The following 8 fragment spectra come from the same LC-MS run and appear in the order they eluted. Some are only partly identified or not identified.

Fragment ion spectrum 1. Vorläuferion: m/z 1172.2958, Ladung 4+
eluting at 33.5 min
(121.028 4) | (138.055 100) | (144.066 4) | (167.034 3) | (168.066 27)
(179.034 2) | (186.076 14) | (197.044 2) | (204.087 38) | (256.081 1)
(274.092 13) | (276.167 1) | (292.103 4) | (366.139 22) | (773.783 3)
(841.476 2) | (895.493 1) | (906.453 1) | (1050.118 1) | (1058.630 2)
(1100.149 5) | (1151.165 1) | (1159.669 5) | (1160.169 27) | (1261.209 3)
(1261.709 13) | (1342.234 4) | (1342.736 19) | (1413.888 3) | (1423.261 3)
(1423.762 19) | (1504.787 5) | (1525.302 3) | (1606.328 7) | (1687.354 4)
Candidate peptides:
* (+304.21)-K(+304.21)K(+304.21)EDALN(+2569.90)ETR	probable
Chemical formula: C171[13C]21H320N26[15N]6O99
From protein: Clusterin (CLU, P10909)
Stretches of unproven order: K1-D4, A5-E8, T9-R10
Annotated peaks: 138.055 is HexNAc fragment oxonium; 144.066 is HexNAc fragment oxonium; 168.066 is HexNAc-2H2O oxonium; 186.076 is HexNAc-H2O oxonium; 204.087 is HexNAc oxonium; 274.092 is NeuAc-H2O oxonium; 276.167 is y2; 292.103 is NeuAc oxonium; 366.139 is HexHexNAc oxonium; 773.783 is Y1 3+; 841.476 is Y2 3+; 895.493 is Y3 3+; 1058.630 is Y0 2+; 1160.169 is Y1 2+; 1261.709 is Y2 2+; 1342.736 is Y3 2+; 1413.888 is b4; 1423.762 is Y4 2+; 1504.787 is Y5 2+

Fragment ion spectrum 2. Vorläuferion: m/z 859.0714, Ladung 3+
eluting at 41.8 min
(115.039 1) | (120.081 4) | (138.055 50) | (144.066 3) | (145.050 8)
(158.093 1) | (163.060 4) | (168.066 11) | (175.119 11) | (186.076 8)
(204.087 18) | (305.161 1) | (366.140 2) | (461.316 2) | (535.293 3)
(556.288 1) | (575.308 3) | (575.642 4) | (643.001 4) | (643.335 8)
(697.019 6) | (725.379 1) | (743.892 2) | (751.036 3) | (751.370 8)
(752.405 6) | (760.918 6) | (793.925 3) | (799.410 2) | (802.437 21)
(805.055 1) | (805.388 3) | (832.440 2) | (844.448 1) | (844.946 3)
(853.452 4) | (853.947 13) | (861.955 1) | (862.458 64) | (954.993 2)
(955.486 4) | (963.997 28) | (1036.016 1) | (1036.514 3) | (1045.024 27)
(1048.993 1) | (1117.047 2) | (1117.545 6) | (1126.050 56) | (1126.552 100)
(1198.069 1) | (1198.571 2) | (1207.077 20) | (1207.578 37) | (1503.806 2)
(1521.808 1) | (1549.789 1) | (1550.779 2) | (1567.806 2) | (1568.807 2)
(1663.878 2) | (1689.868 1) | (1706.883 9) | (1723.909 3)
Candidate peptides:
* (+304.21)-RFN(+1054.37)GSVSFFR	probable
Chemical formula: C104[13C]7H172N20[15N]2O47
From protein: Microfibril-associated glycoprotein 4 (MFAP4, P55083)
Stretches of unproven order: F2-N3, G4-V6, S7-F9
Annotated peaks: 120.081 is imm. F; 138.055 is HexNAc fragment oxonium; 144.066 is HexNAc fragment oxonium; 158.093 is y1-NH3; 168.066 is HexNAc-2H2O oxonium; 175.119 is y1; 186.076 is HexNAc-H2O oxonium; 204.087 is HexNAc oxonium; 305.161 is y2-NH3; 366.140 is HexHexNAc oxonium; 461.316 is b1; 556.288 is y4; 575.308 is Y1 3+; 575.642 is Y1 3+ isotope; 643.001 is Y2 3+; 643.335 is Y2 3+ isotope; 697.019 is Y3 3+; 751.036 is Y4 3+; 751.370 is Y4 3+ isotope; 760.918 is Y0 2+; 799.410 is y7; 805.055 is Y5 3+; 805.388 is Y5 3+ isotope; 862.458 is Y1 2+; 963.997 is Y2 2+; 1045.024 is Y3 2+; 1126.050 is Y4 2+; 1126.552 is Y4 2+ isotope; 1207.077 is Y5 2+; 1207.578 is Y5 2+ isotope; 1723.909 is Y1

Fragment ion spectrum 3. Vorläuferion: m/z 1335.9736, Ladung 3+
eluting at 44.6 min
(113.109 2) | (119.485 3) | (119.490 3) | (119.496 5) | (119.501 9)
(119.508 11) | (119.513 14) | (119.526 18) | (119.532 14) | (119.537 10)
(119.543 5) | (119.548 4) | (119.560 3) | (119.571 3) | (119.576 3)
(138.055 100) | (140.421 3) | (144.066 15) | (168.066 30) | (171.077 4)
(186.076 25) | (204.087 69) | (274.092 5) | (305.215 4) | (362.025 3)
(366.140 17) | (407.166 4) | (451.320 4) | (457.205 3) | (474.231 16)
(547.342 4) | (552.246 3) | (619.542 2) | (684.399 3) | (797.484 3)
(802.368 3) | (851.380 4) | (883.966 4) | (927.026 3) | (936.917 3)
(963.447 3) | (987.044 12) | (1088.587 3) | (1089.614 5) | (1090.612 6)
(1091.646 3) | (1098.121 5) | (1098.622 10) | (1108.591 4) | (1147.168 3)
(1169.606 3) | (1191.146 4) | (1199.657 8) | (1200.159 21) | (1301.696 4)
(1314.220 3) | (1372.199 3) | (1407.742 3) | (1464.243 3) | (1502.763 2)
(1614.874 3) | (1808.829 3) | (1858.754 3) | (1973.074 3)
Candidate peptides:
* (+304.21)-LEHLYLNNNSIEK(+304.21) with an N-glycan of about 1810 Da, composition not settled, taking the precursor as the M+1 isotope peak	probable
Annotated peaks: 138.055 is HexNAc fragment oxonium; 144.066 is HexNAc fragment oxonium; 168.066 is HexNAc-2H2O oxonium; 186.076 is HexNAc-H2O oxonium; 204.087 is HexNAc oxonium; 305.215 is tag ion; 366.140 is HexHexNAc oxonium; 451.320 is y1; 547.342 is b2; 684.399 is b3; 797.484 is b4; 1098.121 is Y0 2+; 1098.622 is Y0 2+ isotope; 1199.657 is Y1 2+; 1200.159 is Y1 2+ isotope

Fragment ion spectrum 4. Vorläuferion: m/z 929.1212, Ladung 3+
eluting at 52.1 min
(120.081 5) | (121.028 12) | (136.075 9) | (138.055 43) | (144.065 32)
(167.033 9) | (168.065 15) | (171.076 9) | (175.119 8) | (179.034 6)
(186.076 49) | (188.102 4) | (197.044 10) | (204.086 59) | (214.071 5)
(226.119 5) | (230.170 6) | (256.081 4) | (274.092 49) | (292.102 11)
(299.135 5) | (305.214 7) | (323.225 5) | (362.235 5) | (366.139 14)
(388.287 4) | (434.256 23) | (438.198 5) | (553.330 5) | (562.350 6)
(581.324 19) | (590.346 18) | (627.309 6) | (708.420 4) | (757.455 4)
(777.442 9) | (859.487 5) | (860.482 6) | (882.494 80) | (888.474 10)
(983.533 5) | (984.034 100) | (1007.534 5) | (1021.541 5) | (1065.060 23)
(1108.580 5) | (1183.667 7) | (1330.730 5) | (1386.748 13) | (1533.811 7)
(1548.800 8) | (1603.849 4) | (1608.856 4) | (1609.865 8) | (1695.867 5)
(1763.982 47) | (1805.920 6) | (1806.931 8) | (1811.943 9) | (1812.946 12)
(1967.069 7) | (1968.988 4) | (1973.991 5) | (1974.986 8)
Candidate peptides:
* (+304.21)-EFPVTETPLVTAR plus O-linked sugar of composition HexNAc2Hex2NeuAc1 (+1021.360 Da), site not determined	probable
Annotated peaks: 120.081 is imm. F; 138.055 is HexNAc fragment oxonium; 144.065 is HexNAc fragment oxonium; 168.065 is HexNAc-2H2O oxonium; 175.119 is y1; 186.076 is HexNAc-H2O oxonium; 204.086 is HexNAc oxonium; 274.092 is NeuAc-H2O oxonium; 292.102 is NeuAc oxonium; 305.214 is tag ion; 366.139 is HexHexNAc oxonium; 434.256 is b1; 553.330 is a2; 581.324 is b2; 757.455 is y7; 777.442 is b4; 860.482 is b5-H2O; 882.494 is Y0 2+; 984.034 is Y1 2+; 1007.534 is b6; 1108.580 is b7; 1183.667 is y11; 1330.730 is y12; 1763.982 is Y0; 1967.069 is Y1

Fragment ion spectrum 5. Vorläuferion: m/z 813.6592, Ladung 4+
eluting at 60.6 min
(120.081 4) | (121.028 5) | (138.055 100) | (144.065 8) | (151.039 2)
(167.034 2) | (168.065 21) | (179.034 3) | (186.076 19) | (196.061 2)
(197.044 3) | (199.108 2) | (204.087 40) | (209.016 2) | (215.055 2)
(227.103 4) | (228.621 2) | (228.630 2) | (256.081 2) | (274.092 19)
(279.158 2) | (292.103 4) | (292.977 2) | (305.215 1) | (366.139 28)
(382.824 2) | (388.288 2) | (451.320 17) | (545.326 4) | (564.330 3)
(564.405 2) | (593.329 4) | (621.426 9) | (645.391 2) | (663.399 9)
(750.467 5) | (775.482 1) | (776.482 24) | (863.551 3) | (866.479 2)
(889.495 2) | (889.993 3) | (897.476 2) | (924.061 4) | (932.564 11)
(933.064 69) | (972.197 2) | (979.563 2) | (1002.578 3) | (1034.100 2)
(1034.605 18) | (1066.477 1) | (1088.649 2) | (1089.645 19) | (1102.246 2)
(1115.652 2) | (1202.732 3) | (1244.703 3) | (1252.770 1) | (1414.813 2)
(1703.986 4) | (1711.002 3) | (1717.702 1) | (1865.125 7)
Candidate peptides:
* (+304.21)-SATVIPEIEGIK(+304.21) with O-linked sugar of composition HexNAc3Hex3NeuAc1 (+1386.492 Da); the site is not settled	probable
Annotated peaks: 138.055 is HexNAc fragment oxonium; 144.065 is HexNAc fragment oxonium; 168.065 is HexNAc-2H2O oxonium; 186.076 is HexNAc-H2O oxonium; 199.108 is internal-PE-CO; 204.087 is HexNAc oxonium; 227.103 is internal-PE; 274.092 is NeuAc-H2O oxonium; 292.103 is NeuAc oxonium; 305.215 is tag ion; 366.139 is HexHexNAc oxonium; 451.320 is y1; 545.326 is y7 2+; 564.330 is b3; 564.405 is y2; 621.426 is y3; 645.391 is b4-H2O; 663.399 is b4; 750.467 is y4; 776.482 is b5; 863.551 is y5; 933.064 is Y0 2+; 1002.578 is b7; 1034.605 is Y1 2+; 1089.645 is y7; 1115.652 is b8; 1202.732 is y8; 1244.703 is b9; 1414.813 is b11; 1865.125 is Y0

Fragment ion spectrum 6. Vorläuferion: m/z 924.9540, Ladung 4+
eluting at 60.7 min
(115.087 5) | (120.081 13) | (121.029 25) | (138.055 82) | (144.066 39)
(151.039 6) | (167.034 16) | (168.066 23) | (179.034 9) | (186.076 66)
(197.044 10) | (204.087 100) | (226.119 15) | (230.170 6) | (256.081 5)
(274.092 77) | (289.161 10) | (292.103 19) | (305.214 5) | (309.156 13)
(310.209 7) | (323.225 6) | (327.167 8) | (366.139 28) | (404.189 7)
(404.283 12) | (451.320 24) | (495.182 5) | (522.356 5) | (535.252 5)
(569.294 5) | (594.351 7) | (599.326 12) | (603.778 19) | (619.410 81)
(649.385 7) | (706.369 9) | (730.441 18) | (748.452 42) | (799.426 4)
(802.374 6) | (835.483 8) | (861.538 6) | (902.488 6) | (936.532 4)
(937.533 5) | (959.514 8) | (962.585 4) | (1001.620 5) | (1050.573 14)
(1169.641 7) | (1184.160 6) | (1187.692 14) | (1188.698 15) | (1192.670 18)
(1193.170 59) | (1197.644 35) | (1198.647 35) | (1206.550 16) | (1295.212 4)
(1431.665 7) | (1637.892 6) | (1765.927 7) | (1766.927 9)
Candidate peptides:
* (+304.21)-VSGTVSTNFPQTIEPAK(+304.21) + O-linked sugar of composition HexNAc2Hex2NeuAc2 (+1312.455 Da) (site open)	probable
Annotated peaks: 120.081 is imm. F; 138.055 is HexNAc fragment oxonium; 144.066 is HexNAc fragment oxonium; 168.066 is HexNAc-2H2O oxonium; 186.076 is HexNAc-H2O oxonium; 204.087 is HexNAc oxonium; 226.119 is internal-PQ; 274.092 is NeuAc-H2O oxonium; 292.103 is NeuAc oxonium; 305.214 is tag ion; 309.156 is internal-PQT-H2O; 310.209 is y3 2+; 327.167 is internal-PQT; 366.139 is HexHexNAc oxonium; 404.283 is b1; 451.320 is y1; 522.356 is y2; 569.294 is internal-PQTIE; 594.351 is y8 2+; 619.410 is y3; 649.385 is b4; 730.441 is b5-H2O; 748.452 is b5; 835.483 is b6; 861.538 is y5; 936.532 is b7; 962.585 is y6; 1050.573 is b8; 1169.641 is a9; 1187.692 is y8; 1188.698 is y8 isotope; 1192.670 is Y0 2+; 1197.644 is b9; 1198.647 is b9 isotope; 1765.927 is b14; 1766.927 is b14 isotope

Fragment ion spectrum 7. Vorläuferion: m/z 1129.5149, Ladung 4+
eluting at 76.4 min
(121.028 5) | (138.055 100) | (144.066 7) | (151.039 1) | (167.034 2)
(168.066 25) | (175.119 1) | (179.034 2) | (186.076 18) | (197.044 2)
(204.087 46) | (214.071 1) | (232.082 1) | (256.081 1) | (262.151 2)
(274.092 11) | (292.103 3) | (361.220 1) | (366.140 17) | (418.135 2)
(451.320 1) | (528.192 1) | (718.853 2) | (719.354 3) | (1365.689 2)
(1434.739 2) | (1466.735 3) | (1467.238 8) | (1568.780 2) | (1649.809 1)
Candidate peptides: unknown

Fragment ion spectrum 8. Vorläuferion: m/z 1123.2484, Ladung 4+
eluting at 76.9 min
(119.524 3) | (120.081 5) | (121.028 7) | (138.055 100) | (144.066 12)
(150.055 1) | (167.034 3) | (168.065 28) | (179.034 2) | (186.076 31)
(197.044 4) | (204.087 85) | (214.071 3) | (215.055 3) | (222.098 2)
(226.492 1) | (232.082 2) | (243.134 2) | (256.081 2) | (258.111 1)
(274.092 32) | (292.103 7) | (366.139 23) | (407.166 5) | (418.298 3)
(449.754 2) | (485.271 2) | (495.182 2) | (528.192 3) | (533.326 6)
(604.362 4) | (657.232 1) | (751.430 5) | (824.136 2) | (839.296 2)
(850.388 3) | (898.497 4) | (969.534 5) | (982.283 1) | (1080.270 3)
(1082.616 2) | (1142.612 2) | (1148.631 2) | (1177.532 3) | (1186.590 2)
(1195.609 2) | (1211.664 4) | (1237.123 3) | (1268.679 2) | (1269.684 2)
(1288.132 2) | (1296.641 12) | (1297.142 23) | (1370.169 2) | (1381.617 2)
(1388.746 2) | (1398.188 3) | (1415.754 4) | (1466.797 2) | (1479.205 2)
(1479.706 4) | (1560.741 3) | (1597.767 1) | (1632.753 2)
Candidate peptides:
* (+304.21)-LDAFFALEGFPTEPNSSSR, glycosylated (about 2101 Da of glycan, composition uncertain)	probable
Annotated peaks: 120.081 is imm. F; 138.055 is HexNAc fragment oxonium; 144.066 is HexNAc fragment oxonium; 168.065 is HexNAc-2H2O oxonium; 186.076 is HexNAc-H2O oxonium; 204.087 is HexNAc oxonium; 243.134 is internal-LE; 274.092 is NeuAc-H2O oxonium; 292.103 is NeuAc oxonium; 366.139 is HexHexNAc oxonium; 418.298 is b1; 528.192 is Hex2HexNAc oxonium; 533.326 is b2; 604.362 is b3; 657.232 is HexHexNAcNeuAc oxonium; 751.430 is b4; 898.497 is b5; 969.534 is b6; 1082.616 is b7; 1211.664 is b8; 1268.679 is b9; 1269.684 is b9 isotope; 1296.641 is Y1 2+; 1297.142 is Y1 2+ isotope; 1398.188 is Y2 2+; 1415.754 is b10; 1479.205 is Y3 2+; 1479.706 is Y3 2+ isotope

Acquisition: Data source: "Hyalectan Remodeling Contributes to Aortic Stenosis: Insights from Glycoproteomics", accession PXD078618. Sampled organism(s): Homo sapiens. The sample: material: aortic valve leaflet; extract: guanidine HCl extract, glycopeptide enriched (HILIC-Z); multiplexed groups: control valve, noncalcified and calcified regions of diseased valve, pooled reference. Protein cleavage by trypsin. Instrument used: Orbitrap Ascend. Fragmentation used: HCD.